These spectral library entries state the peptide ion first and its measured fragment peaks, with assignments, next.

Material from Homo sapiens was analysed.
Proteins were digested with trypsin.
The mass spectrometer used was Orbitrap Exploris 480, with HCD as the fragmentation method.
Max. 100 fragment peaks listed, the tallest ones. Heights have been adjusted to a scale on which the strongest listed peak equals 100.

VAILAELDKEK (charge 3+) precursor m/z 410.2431
120.081 100
129.102 29 y1-H2O
141.055 31
143.118 31 a2
155.071 28
157.133 38
221.129 16
222.616 9
226.155 10
227.176 9
244.166 38
299.717 9
320.793 17
338.803 32
365.790 11
404.251 12 y3
450.806 9
473.266 17 y8²⁺
571.347 23
632.366 10 y5
672.395 18
761.404 16 y6
832.441 38 y7
945.525 12 y8
1020.963 10
1170.435 15
ID confidence: 99%